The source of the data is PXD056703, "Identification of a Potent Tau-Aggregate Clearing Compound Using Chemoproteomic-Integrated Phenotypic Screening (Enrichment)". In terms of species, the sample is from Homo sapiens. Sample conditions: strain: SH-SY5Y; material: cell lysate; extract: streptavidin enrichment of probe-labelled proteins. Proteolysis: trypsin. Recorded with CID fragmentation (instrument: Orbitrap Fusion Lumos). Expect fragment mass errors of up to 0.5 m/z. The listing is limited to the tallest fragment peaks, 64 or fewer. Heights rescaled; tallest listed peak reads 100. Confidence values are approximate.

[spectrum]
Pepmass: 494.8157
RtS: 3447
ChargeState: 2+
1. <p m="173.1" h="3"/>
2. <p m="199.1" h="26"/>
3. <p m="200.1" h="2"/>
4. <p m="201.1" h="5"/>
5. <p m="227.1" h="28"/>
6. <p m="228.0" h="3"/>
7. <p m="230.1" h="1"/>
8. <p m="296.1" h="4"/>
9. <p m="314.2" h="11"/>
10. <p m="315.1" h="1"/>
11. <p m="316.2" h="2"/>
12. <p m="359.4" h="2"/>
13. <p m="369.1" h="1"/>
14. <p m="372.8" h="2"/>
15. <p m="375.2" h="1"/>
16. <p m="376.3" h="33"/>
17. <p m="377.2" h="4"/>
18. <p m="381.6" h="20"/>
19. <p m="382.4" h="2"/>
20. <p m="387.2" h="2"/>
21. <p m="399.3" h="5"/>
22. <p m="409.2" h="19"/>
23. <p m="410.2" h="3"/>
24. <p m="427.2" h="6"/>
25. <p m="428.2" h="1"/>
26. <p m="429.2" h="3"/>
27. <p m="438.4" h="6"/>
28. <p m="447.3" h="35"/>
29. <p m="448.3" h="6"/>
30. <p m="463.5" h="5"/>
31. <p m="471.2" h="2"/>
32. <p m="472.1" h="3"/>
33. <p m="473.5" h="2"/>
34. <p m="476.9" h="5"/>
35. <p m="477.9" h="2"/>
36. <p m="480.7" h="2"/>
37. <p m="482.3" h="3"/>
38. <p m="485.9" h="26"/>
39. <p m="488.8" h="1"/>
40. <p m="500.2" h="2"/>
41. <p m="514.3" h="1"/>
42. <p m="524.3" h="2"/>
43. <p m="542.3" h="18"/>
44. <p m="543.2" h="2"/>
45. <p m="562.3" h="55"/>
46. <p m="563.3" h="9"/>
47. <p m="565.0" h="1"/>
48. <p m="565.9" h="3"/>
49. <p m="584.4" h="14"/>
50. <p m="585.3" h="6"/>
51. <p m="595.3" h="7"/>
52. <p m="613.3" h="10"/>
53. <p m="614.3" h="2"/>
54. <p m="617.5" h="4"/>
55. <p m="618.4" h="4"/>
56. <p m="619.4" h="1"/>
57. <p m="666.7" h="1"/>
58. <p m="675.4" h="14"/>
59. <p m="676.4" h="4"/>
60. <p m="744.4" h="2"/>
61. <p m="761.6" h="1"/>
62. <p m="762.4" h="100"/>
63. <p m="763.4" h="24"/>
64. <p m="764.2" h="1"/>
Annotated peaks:
376.3	y(1)
447.3	y(2)
562.3	y(3)
675.4	y(4)
762.4	y(5)
381.6	y(5)²⁺
438.4	y(6)²⁺
227.1	b(2)
314.2	b(3)
427.2	b(4)
542.3	b(5)
613.3	b(6)
744.4	y(5)-H2O
296.1	b(3)-H2O
409.2	b(4)-H2O
524.3	b(5)-H2O
595.3	b(6)-H2O
199.1	a(2)
399.3	a(4)
485.9	p-H2O²⁺
377.2	y(1) 13C
410.2	b(4)-H2O 13C
428.2	b(4) 13C
448.3	y(2) 13C
543.2	b(5) 13C
563.3	y(3) 13C
614.3	b(6) 13C
676.4	y(4) 13C
763.4	y(5) 13C
Proposed sequence: IISLDAK(tmt), 99%
Molecular formula: C42[13C]4H82N9[15N]O13; Theoretical neutral mass: 987.6167 Da; Mass error: +0.1 ppm; Intensity explained: 84%; Species: Homo sapiens; Order taken from the database: none